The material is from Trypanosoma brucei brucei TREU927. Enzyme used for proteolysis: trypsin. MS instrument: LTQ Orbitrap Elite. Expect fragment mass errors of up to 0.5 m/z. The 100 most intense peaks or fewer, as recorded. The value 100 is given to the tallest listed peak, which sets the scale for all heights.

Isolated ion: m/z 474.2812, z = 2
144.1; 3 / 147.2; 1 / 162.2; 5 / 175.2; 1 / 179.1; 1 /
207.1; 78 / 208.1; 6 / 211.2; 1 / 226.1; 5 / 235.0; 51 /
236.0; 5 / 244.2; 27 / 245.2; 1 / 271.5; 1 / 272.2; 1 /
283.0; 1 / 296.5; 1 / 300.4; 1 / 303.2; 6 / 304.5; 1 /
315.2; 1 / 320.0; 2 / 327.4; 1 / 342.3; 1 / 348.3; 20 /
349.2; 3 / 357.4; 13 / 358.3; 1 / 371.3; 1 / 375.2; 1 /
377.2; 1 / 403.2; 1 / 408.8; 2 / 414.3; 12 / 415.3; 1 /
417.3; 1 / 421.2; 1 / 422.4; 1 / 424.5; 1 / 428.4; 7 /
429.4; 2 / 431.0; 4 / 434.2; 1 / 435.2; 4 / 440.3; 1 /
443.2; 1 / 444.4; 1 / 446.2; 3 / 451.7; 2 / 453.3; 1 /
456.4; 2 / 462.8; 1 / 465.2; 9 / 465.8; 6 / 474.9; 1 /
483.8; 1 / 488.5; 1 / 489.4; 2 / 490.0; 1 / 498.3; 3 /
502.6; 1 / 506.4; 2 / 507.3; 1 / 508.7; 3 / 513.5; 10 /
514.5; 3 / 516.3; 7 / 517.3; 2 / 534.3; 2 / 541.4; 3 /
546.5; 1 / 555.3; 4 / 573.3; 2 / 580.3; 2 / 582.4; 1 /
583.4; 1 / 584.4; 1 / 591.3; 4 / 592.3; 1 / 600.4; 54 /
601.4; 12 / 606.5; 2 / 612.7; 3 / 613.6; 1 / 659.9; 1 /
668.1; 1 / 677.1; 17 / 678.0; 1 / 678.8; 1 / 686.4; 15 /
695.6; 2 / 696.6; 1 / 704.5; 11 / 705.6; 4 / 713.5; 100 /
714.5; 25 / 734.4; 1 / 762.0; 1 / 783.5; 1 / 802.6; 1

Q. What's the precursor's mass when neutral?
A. The neutral mass is 946.548 Da, from (m/z − 1.00728) × 2.

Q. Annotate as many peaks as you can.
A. y2+ +PK at 244.2 | y3+ +L at 357.4 | y4+ +G at 414.3 | y5+ +V at 513.5 | y6+ +S at 600.4 | y7+ +L at 713.5 | y8++ +F at 431.0 | b2+ +SF at 235.0 | b3+ +L at 348.3 | b4+ +S at 435.2 | b5+ +V at 534.3 | b6+ +G at 591.3 | b7+ +L at 704.5 | y2-H2O+ at 226.1 | b5-H2O+ at 516.3 | b7-H2O+ at 686.4 | a2+ at 207.1 | prec-H2O++ at 465.2 | y3+ iso1 at 358.3 | y4+ iso1 at 415.3 | y5+ iso1 at 514.5 | b5-H2O+ iso1 at 517.3 | b6+ iso1 at 592.3 | y6+ iso1 at 601.4 | b7+ iso1 at 705.6 | y7+ iso1 at 714.5

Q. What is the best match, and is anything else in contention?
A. SFLSVGLPK (0.99)

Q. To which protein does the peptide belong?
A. Uncharacterized protein (Tb08.5H5.480, Q57UJ2), residues 503 to 511.

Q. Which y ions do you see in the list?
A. y2, y3, y4, y5, y6, y7 and y8.